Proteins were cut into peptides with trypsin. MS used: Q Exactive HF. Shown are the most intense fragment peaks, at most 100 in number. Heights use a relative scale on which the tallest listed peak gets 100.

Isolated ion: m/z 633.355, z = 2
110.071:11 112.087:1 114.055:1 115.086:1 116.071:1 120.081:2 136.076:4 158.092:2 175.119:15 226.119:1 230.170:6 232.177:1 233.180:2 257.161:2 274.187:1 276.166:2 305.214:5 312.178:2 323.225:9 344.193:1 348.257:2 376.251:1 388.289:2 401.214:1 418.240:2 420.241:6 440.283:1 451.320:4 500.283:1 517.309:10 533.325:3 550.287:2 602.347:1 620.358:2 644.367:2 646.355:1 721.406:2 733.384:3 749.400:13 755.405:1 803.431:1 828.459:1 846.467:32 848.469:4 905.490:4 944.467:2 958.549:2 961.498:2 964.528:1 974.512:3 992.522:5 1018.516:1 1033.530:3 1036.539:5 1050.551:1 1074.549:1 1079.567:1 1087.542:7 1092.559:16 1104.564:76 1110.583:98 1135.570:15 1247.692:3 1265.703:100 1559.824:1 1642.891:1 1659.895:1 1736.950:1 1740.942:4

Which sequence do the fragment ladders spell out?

Since the precursor at m/z 633.355 has charge 2+, its neutral mass is 1264.695 Da.

y ions, from the C-terminus, starting at water plus a proton (19.018):
y1 175.119: +156.101 = R
y2 274.187: +99.068 = V
y4 418.240: +144.053 = perhaps G + S (order unknown)
y5 517.309: +99.069 = V
y6 646.355: +129.046 = E
y7 733.384: +87.029 = S
y8 846.467: +113.083 = L/I
Final y -> MH+: 419.24 = D with the terminal +304.21

b ladder from the N-terminus, baseline proton = 1.007:
b1 420.241: +419.234 = D with the terminal +304.21
b2 533.325: +113.084 = L/I
b3 620.358: +87.033 = S
b4 749.400: +129.042 = E
b5 848.469: +99.069 = V
b6 905.490: +57.021 = G
b7 992.522: +87.032 = S
Last b ion to MH+ minus water: 255.17 = perhaps R + V (order unknown)

The spectrum matches (+304.21)-DLSEVGSVR, whose calculated mass is 1264.695 Da. Telling L from I takes more than these masses.

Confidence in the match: very strong, 99%
Labelled peaks: 175.12 is y1; 274.19 is y2; 418.24 is y4; 517.31 is y5; 646.36 is y6; 733.38 is y7; 846.47 is y8; 420.24 is b1; 533.33 is b2; 620.36 is b3; 749.40 is b4; 848.47 is b5; 905.49 is b6; 992.52 is b7; 158.09 is y1-NH3; 257.16 is y2-NH3; 344.19 is y3-NH3; 401.21 is y4-NH3; 500.28 is y5-NH3; 828.46 is y8-H2O; 602.35 is b3-H2O; 974.51 is b7-H2O; 721.41 is a4; 964.53 is a7; 1265.70 is precursor; 112.09 is imm R-NH3; 305.21 is cleaved tag